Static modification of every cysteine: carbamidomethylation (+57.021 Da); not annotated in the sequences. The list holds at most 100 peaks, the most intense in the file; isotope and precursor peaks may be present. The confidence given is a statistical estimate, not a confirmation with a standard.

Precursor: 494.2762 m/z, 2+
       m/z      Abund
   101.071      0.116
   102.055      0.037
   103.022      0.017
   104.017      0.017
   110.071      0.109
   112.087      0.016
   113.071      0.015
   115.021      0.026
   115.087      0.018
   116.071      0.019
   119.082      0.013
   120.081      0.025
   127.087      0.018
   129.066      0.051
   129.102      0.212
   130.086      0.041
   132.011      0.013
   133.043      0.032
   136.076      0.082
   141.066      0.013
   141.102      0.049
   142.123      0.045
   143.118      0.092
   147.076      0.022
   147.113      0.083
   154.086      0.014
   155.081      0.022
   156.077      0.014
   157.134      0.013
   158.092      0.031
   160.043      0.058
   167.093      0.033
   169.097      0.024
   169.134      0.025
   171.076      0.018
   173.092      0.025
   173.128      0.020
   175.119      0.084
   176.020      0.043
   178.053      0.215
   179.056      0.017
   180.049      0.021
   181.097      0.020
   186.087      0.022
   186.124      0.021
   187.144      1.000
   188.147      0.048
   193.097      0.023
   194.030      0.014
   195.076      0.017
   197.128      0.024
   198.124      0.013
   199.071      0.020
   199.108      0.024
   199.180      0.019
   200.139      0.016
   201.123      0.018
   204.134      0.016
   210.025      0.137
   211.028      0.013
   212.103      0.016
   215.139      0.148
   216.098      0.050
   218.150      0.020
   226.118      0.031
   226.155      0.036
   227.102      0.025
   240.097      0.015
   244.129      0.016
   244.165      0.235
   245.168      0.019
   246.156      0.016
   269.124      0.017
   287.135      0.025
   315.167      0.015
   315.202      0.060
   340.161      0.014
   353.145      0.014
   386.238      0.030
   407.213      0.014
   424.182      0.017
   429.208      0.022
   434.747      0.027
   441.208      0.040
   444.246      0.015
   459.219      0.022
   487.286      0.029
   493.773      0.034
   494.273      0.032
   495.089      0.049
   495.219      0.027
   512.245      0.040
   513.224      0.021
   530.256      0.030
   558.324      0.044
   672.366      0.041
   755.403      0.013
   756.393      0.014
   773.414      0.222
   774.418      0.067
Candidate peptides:
  TITNATAAPK	99%
Modifications: none
Formula: C42H74N12O15
Calculated monoisotopic mass: 986.5397 Da
Precursor error: -1.8 ppm
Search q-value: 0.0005
Source protein: Uncharacterized protein (BOX15_Mlig006884g1, A0A267GQ02)
Precursor neutral mass: 986.538 Da
Residues whose order the peaks leave open: T1-I2
Interpreted peaks: 129.102 y1-H2O | 130.086 y1-NH3 | 141.102 int. AP-CO | 147.113 y1 | 155.081 int. AT-H2O | 158.092 int. NA-CO | 169.097 int. AP | 173.092 int. AT | 186.087 int. NA | 187.144 a2 | 188.147 a2 M+1 | 197.128 b2-H2O | 215.139 b2 | 216.098 int. TN | 226.118 int. ATA-H2O | 226.155 y2-H2O | 244.129 int. ATA | 244.165 y2 | 245.168 y2 M+1 | 269.124 int. TNA-H2O | 287.135 int. TNA | 315.167 int. ATAA | 315.202 y3 | 386.238 y4 | 434.747 y9-H2O^2 | 487.286 y5 | 494.273 prec^2 | 558.324 y6 | 672.366 y7 | 755.403 y8-H2O | 756.393 y8-NH3 | 773.414 y8 | 774.418 y8 M+1

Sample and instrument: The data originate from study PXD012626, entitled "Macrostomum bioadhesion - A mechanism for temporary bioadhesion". Species of origin: Macrostomum lignano. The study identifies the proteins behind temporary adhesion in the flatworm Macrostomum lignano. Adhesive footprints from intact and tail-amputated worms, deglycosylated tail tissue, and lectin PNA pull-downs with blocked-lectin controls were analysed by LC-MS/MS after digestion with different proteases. The sample: strain: DV1; material: adhesive footprints. Proteins were subjected to digestion with trypsin. Tandem mass spectra were obtained on Q Exactive by means of HCD fragmentation.